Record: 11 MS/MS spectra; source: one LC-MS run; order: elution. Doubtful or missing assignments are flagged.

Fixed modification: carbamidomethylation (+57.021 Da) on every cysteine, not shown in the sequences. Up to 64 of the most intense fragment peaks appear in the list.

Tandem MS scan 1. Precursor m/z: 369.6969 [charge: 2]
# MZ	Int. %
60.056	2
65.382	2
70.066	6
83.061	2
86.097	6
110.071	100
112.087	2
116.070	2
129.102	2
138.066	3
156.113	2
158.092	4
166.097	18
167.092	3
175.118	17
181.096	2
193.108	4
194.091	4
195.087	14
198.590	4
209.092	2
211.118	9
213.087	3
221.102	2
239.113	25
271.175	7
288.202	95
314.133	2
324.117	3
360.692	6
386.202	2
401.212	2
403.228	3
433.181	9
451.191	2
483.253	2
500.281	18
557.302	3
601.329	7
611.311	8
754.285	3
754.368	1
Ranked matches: no reliable match
Measured neutral mass: 737.379 Da

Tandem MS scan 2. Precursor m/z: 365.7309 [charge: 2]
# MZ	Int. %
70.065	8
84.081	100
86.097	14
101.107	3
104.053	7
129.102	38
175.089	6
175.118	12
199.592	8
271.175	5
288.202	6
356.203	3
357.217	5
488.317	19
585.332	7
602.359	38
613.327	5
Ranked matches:
1. KSAVGLR (fair)
Measured neutral mass: 729.447 Da
Ions assigned: K-NH3 immonium 84.08, L/I immonium 86.10, a1 101.11, y1 175.12, y2-NH3 271.18, y2 288.20, parent-NH3 2+ 357.22, y6-NH3 585.33, y6 602.36

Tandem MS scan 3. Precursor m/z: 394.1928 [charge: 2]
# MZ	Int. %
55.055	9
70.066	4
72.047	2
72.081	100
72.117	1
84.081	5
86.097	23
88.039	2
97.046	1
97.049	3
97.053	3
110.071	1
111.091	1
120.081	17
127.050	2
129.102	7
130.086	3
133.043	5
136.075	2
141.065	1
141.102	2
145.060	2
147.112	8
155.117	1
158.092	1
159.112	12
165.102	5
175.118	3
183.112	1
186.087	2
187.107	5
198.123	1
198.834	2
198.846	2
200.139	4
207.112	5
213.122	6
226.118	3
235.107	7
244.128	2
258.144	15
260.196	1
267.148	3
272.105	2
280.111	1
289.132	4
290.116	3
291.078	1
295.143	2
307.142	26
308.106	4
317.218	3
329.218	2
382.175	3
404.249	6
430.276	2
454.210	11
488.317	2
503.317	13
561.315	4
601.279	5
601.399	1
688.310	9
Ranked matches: unknown
Measured neutral mass: 786.371 Da

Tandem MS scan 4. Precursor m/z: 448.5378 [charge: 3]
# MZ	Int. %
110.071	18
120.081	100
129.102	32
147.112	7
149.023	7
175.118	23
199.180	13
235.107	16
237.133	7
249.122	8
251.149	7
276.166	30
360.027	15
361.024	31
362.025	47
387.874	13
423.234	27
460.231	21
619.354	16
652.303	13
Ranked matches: not identified
Measured neutral mass: 1342.592 Da

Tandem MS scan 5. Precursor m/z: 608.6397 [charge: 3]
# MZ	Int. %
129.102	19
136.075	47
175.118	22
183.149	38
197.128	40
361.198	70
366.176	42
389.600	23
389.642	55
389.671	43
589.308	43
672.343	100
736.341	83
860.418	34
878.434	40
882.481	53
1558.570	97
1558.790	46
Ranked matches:
1. VEHPSLQSPIM[Oxidation]VEWR (good)
Calculated monoisotopic mass: 1822.9036 Da; Precursor mass error: -3.5 ppm; Measured neutral mass: 1822.897 Da
Ions assigned: y1 175.12, y2 361.20, b3 366.18, y4 589.31, y11-H2O 2+ 672.34, y5 736.34, b8-H2O 860.42, b8 878.43, y7-CH4SO 882.48

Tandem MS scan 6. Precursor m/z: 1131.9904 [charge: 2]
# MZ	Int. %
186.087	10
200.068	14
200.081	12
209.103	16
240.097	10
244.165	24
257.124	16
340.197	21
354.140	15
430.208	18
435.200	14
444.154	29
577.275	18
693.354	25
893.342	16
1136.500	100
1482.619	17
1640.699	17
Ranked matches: no peptide assigned
Measured neutral mass: 2261.966 Da

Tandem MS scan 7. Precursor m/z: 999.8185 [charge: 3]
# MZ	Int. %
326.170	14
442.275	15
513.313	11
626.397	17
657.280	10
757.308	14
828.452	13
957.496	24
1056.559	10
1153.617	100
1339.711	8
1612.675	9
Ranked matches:
1. ELHVSVRNAFRLCCGPSGESHLLCAK (tentative)
Measured neutral mass: 2996.434 Da
Ions assigned: internal VSVR 442.28, y7 828.45, y8 957.50, b10 1153.62

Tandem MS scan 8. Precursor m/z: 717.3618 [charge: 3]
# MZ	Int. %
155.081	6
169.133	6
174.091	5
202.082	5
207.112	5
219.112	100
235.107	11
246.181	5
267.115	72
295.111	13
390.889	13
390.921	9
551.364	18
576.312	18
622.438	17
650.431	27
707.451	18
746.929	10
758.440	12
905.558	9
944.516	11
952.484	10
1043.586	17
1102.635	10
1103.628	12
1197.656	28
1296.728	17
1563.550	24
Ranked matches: unassigned
Measured neutral mass: 2149.064 Da

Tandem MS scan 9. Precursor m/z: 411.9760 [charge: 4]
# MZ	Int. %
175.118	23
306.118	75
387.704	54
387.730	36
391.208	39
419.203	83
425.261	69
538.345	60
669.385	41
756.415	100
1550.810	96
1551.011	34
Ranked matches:
1. EGHLPEILSMIHIR (good)
Calculated monoisotopic mass: 1643.8817 Da; Precursor mass error: -4.2 ppm; Protein: Cystine/glutamate transporter (SLC7A11, G3N179); Measured neutral mass: 1643.875 Da
Ions assigned: y1 175.12, b3-H2O 306.12, b4-H2O 419.20, y3 425.26, y4 538.35, y5 669.39, y6 756.42

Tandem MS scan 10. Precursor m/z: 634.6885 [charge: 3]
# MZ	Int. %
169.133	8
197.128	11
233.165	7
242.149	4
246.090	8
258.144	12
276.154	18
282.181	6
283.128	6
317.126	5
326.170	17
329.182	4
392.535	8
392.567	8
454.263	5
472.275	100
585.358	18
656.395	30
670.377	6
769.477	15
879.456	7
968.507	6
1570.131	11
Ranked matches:
1. VSIQLEASSAFLAIPVEK (good)
Calculated monoisotopic mass: 1901.0510 Da; Precursor mass error: -3.8 ppm; Protein: Pregnancy zone protein (LOC506828, F1MJK3); Measured neutral mass: 1901.044 Da
Ions assigned: internal PV-CO 169.13, internal PV 197.13, internal IQ 242.15, y2-H2O 258.14, y2 276.15, b3-H2O 282.18, internal PVE 326.17, internal SIQ 329.18, y4-H2O 454.26, y4 472.28, y5 585.36, y6 656.40, b6 670.38, y7 769.48, b10-H2O 968.51

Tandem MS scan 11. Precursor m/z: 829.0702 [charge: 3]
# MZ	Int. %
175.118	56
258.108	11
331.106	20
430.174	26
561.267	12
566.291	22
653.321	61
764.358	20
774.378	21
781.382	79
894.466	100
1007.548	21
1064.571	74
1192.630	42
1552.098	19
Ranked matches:
1. SCTVLNVEGDAFGAGLLQSYLDR (good)
Calculated monoisotopic mass: 2484.1955 Da; Precursor mass error: -2.7 ppm; Protein: Neutral amino acid transporter B(0) (SLC1A5, Q95JC7); Measured neutral mass: 2484.189 Da
Ions assigned: y1 175.12, b3-H2O 331.11, b4-H2O 430.17, b5 561.27, y4 566.29, y5 653.32, y6-NH3 764.36, b7 774.38, y6 781.38, y7 894.47, y8 1007.55, y9 1064.57, y11 1192.63

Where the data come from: The sample was obtained from Bos taurus. The study asks how infection with the parasite Theileria annulata changes the protein cargo of extracellular vesicles released by host cells. EV were isolated from a bovine lymphosarcoma cell line (BL20) and the same line infected in vitro with T. annulata (TBL20), with six biological replicates each, and compared by label-free proteomics. Cells incubated 12 h in RPMI with 20% EV-depleted FCS; EV isolated from supernatant by ultracentrifugation, trypsin-digested; nanoLC-MS/MS on Q Exactive HF with Ultimate 3000; label-free quantification in Progenesis QI, Mascot search. Recorded for this sample: strain: TBL20 (BL20 infected with Theileria annulata Hissar); material: extracellular vesicles from culture supernatant; treatment: Theileria annulata infection; time: 12 hours conditioning; medium: RPMI with 20% EV-depleted fetal calf serum; extract: ultracentrifugation EV pellet, tryptic digest. Digest: trypsin.